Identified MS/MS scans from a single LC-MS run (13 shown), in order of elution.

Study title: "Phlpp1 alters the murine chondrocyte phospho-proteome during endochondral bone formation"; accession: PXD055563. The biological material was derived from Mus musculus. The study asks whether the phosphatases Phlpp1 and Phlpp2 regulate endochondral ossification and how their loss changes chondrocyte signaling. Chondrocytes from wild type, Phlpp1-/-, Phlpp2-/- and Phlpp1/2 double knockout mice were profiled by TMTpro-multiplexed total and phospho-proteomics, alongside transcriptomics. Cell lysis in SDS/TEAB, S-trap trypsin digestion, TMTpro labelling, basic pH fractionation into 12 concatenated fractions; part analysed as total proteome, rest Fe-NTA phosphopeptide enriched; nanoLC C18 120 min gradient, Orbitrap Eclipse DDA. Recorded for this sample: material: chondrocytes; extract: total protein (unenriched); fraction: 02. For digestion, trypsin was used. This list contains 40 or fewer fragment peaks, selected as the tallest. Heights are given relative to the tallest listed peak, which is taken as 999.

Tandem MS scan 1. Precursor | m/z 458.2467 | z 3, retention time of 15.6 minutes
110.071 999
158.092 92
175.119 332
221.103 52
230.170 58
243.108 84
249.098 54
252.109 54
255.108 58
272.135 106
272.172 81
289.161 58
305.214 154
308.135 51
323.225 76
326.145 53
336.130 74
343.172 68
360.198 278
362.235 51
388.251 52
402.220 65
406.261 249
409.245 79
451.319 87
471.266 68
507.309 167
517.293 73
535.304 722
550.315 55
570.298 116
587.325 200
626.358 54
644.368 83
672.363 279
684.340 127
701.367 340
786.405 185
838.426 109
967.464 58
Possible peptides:
  (tmtpro)-TEHNQVANR | 0.99
Peak assignments: imm H at 110.071, b(2) at 535.304, y(6) at 701.367, y(1) at 175.119, b(3) at 672.363, y(3) at 360.198, b(1) at 406.261, y(5) at 587.325, b(4) at 786.405, a(2) at 507.309, whole tag at 305.214, y(6)-NH3 at 684.340, y(5)-NH3 at 570.298, y(7) at 838.426, y(2)-NH3 at 272.135, y(1)-NH3 at 158.092, NQ internal at 243.108, a(3) at 644.368, b(2)-H2O at 517.293, y(3)-NH3 at 343.172, y(8) at 967.464, y(2) at 289.161, HN internal at 252.109

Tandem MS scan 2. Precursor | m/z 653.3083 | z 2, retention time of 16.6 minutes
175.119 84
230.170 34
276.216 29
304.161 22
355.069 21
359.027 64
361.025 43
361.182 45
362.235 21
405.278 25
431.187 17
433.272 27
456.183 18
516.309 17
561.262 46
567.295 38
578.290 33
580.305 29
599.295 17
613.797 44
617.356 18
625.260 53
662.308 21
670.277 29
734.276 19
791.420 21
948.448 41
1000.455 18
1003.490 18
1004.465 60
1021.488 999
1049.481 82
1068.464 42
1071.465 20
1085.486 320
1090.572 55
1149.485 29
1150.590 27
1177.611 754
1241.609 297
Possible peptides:
  (tmtpro)-GAM(ox)TSSM(ox)ER | 0.90
Peak assignments: y(1) at 175.119, y(5) at 625.260, y(5)-CH4SO at 561.262, b(3) at 580.305, b(2) at 433.272, a(2) at 405.278, y(2) at 304.161, y(6)-CH4SO at 662.308, b(1) at 362.235, b(6)-CH4SO at 791.420, b(4)-CH4SO at 617.356, b(3)-CH4SO at 516.309

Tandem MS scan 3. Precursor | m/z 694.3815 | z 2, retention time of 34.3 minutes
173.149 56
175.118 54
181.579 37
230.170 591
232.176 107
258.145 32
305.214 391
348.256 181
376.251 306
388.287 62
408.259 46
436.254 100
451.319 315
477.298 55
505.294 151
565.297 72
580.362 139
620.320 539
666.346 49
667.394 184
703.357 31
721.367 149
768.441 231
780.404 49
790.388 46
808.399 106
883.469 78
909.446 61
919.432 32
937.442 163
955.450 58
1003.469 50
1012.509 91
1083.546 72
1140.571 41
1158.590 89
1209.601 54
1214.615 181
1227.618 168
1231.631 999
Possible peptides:
  (tmtpro)-AEDTSEK(tmtpro) | 0.99
Peak assignments: b(3) at 620.320, whole tag at 305.214, y(1) at 451.319, b(1) at 376.251, y(4) at 768.441, y(3) at 667.394, a(1) at 348.256, b(6) at 937.442, b(2) at 505.294, b(4) at 721.367, y(2) at 580.362, b(5) at 808.399, y(6) at 1012.509, y(5) at 883.469, a(6) at 909.446, a(2) at 477.298, a(5) at 780.404, b(5)-H2O at 790.388, b(6)-H2O at 919.432, b(4)-H2O at 703.357

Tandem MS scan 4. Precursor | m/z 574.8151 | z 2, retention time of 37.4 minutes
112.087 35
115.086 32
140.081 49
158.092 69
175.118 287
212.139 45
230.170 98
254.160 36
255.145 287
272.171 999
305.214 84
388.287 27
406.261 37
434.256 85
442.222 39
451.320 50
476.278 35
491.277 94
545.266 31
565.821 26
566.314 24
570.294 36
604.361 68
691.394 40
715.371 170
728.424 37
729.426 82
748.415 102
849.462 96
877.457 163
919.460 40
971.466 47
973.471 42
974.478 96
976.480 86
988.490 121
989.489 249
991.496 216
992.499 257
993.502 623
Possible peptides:
  (tmtpro)-EGLSGEPR | 0.99
Peak assignments: y(2) at 272.171, y(2)-NH3 at 255.145, y(1) at 175.118, y(7) at 715.371, b(6) at 877.457, b(5) at 748.415, a(6) at 849.462, b(2) at 491.277, b(1) at 434.256, whole tag at 305.214, y(1)-NH3 at 158.092, b(3) at 604.361, b(4) at 691.394, a(1) at 406.261, y(2)-H2O at 254.160, imm R-NH3 at 112.087, y(5) at 545.266

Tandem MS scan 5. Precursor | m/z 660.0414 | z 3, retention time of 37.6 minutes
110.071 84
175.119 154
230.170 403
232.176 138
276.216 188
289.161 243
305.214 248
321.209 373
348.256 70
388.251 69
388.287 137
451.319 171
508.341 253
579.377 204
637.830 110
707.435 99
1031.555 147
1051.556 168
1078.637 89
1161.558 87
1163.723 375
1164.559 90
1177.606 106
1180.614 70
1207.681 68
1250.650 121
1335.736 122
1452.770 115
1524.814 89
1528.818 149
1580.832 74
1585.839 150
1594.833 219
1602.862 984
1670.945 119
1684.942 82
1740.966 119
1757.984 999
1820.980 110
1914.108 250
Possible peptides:
  (tmtpro)-M(ox)K(tmtpro)EEEQAGK(tmtpro) | 0.90
Peak assignments: y(2) at 508.341, whole tag at 305.214, y(3) at 579.377, y(1) at 451.319, b(6)-CH4SO at 1335.736, b(7)-H2O at 1452.770, y(4) at 707.435, b(4)-CH4SO at 1078.637, b(5)-CH4SO at 1207.681

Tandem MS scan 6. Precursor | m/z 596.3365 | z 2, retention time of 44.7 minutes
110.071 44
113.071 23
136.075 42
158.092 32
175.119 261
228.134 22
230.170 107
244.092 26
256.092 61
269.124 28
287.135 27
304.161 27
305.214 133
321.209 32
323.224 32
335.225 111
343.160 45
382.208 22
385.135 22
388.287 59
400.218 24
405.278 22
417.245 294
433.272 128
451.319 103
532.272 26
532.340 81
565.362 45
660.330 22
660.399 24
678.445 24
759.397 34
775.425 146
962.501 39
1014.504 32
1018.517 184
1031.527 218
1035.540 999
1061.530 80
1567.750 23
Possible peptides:
  (tmtpro)-QVQDLER | 0.99
Peak assignments: y(3) at 417.245, y(1) at 175.119, b(4) at 775.425, whole tag at 305.214, b(1) at 433.272, b(2) at 532.340, VQD internal at 343.160, y(6) at 759.397, y(1)-NH3 at 158.092, y(2)-NH3 at 287.135, y(2) at 304.161, y(4) at 532.272, b(3) at 660.399, y(3)-NH3 at 400.218, a(1) at 405.278, y(5) at 660.330

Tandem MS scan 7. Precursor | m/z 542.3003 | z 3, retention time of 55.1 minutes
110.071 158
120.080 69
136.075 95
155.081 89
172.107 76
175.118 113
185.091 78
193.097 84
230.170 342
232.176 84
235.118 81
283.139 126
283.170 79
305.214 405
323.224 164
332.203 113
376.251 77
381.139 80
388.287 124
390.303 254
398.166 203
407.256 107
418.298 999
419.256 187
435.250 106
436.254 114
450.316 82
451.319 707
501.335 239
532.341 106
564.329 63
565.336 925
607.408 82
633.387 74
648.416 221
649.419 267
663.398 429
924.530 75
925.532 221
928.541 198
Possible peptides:
  (tmtpro)-LM(ox)PGQDPDK(tmtpro) | 0.95
Peak assignments: b(1) at 418.298, b(2) at 565.336, y(1) at 451.319, y(3) at 663.398, whole tag at 305.214, a(1) at 390.303, b(2)-CH4SO at 501.335, PGQD internal at 398.166, PGQ internal at 283.139, y(3)²⁺ at 332.203, PG internal at 155.081

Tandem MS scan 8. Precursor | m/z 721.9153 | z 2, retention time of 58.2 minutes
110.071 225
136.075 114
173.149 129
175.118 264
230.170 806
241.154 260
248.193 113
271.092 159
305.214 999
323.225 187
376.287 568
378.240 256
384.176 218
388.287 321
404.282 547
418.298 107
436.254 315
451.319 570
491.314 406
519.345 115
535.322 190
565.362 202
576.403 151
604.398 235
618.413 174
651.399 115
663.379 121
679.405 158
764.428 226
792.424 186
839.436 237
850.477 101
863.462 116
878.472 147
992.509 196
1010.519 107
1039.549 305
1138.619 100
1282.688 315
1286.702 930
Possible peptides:
  (tmtpro)-VSLC(cam)NNK(tmtpro) | 0.99
Peak assignments: whole tag at 305.214, y(1) at 451.319, a(1) at 376.287, b(1) at 404.282, b(2) at 491.314, y(6) at 1039.549, y(4) at 839.436, b(3) at 604.398, b(4) at 764.428, y(2) at 565.362, b(6) at 992.509, y(3) at 679.405, a(3) at 576.403, b(5) at 878.472, a(5) at 850.477

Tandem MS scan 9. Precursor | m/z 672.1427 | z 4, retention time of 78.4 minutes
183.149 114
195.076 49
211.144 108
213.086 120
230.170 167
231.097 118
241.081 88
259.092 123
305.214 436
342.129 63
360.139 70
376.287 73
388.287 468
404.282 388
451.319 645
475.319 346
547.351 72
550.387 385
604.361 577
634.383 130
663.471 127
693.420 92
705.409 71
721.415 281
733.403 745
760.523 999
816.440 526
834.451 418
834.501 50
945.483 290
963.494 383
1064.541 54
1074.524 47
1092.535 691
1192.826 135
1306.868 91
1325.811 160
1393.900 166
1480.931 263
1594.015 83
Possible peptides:
  (tmtpro)-VAEETEEISSNK(tmtpro)PLVK(tmtpro) | 0.99
Peak assignments: y(4) at 760.523, b(4) at 733.403, b(7) at 1092.535, y(1) at 451.319, b(3) at 604.361, b(5)-H2O at 816.440, whole tag at 305.214, b(5) at 834.451, b(1) at 404.282, y(2) at 550.387, b(6) at 963.494, b(2) at 475.319, b(6)-H2O at 945.483, SSNK(tmtpro) internal at 721.415, y(8) at 1480.931, y(7) at 1393.900, y(5) at 1192.826, SNK(tmtpro) internal at 634.383, y(3) at 663.471, EE internal at 259.092, ET-H2O internal at 213.086, ET internal at 231.097, PL-CO internal at 183.149, PL internal at 211.144, y(6) at 1306.868, EE-H2O internal at 241.081, y(9) at 1594.015, a(1) at 376.287, NK(tmtpro) internal at 547.351, a(4) at 705.409, EET internal at 360.139, EET-H2O internal at 342.129, a(7) at 1064.541, b(7)-H2O at 1074.524

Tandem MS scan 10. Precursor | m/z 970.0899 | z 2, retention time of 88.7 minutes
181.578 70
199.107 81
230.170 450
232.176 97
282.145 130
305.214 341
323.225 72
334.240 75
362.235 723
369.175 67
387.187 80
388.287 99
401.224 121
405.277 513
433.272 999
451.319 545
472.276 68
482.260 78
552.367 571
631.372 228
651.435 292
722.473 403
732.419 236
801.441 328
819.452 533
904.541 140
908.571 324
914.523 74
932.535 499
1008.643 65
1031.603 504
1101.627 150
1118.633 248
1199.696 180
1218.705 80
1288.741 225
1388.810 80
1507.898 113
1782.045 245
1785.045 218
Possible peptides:
  (tmtpro)-GAPTTSLVSVAVTK(tmtpro) | 0.99
Peak assignments: b(2) at 433.272, b(1) at 362.235, y(2) at 552.367, y(1) at 451.319, b(6) at 819.452, a(2) at 405.277, b(8) at 1031.603, b(7) at 932.535, y(4) at 722.473, whole tag at 305.214, b(6)-H2O at 801.441, y(6) at 908.571, y(3) at 651.435, b(9) at 1118.633, b(5) at 732.419, b(4) at 631.372, b(11) at 1288.741, b(10)-H2O at 1199.696, a(7) at 904.541, PT internal at 199.107, PTTS internal at 387.187, a(1) at 334.240, b(7)-H2O at 914.523

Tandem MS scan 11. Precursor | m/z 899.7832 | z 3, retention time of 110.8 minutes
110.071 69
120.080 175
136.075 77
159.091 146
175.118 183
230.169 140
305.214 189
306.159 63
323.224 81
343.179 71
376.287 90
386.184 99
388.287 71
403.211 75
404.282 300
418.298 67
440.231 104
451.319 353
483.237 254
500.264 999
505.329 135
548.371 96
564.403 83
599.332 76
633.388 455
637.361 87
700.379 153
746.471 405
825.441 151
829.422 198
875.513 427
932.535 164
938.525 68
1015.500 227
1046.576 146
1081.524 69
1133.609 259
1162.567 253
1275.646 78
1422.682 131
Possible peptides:
  (tmtpro)-VTQLEGNSC(cam)EIFWETVPPMR | 0.99
Peak assignments: y(4) at 500.264, b(3) at 633.388, b(5) at 875.513, b(4) at 746.471, b(1) at 404.282, b(8) at 1133.609, y(4)-NH3 at 483.237, y(9) at 1162.567, y(8) at 1015.500, y(7) at 829.422, whole tag at 305.214, y(1) at 175.118, imm F at 120.080, b(6) at 932.535, y(6) at 700.379, imm W at 159.091, b(7) at 1046.576, b(2) at 505.329, b(10) at 1422.682, y(3)-NH3 at 386.184, a(1) at 376.287, y(10) at 1275.646, y(5) at 599.332, y(3) at 403.211, y(2) at 306.159

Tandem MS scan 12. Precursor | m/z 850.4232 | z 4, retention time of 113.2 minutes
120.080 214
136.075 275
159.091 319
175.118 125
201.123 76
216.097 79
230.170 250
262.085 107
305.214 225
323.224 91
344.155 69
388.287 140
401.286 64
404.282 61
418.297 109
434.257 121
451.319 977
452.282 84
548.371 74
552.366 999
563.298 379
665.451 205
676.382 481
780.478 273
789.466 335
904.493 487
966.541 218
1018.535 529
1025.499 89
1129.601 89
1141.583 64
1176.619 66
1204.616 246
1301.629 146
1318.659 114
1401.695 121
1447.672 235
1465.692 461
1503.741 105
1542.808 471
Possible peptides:
  (tmtpro)-EEILDNWNM(ox)FVGSQATNYGEDLTK(tmtpro) | 0.99
Peak assignments: y(2) at 552.366, y(1) at 451.319, b(6) at 1018.535, b(5) at 904.493, b(3) at 676.382, b(9) at 1465.692, b(2) at 563.298, b(4) at 789.466, imm W at 159.091, imm Y at 136.075, y(4) at 780.478, b(7) at 1204.616, b(9)-H2O at 1447.672, whole tag at 305.214, y(6) at 966.541, imm F at 120.080, y(3) at 665.451, b(8)-NH3 at 1301.629, b(1) at 434.257, b(9)-CH4SO at 1401.695, b(8) at 1318.659, NM(ox) internal at 262.085, y(7) at 1129.601, SQ internal at 216.097, GSQA internal at 344.155, a(7) at 1176.619

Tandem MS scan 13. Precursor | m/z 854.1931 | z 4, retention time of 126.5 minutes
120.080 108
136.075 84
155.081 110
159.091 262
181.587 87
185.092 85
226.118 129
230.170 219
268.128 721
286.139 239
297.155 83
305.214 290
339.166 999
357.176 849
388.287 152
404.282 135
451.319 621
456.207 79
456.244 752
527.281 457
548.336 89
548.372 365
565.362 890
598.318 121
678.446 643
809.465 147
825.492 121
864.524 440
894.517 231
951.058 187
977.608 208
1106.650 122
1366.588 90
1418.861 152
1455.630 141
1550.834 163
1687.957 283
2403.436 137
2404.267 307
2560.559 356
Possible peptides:
  (ac)-AATAVAAGTGSPAGTESAEGGPGAAAALELWLNK(tmtpro) | 0.90
Peak assignments: b(4)-H2O at 339.166, y(2) at 565.362, b(4) at 357.176, b(5) at 456.244, b(3)-H2O at 268.128, y(3) at 678.446, y(1) at 451.319, b(6) at 527.281, y(4) at 864.524, whole tag at 305.214, imm W at 159.091, b(3) at 286.139, y(5) at 977.608, PAG internal at 226.118, y(6) at 1106.650, b(7) at 598.318, GP internal at 155.081, y(2)-NH3 at 548.336, b(2) at 185.092, PGAA internal at 297.155, PAGTE internal at 456.207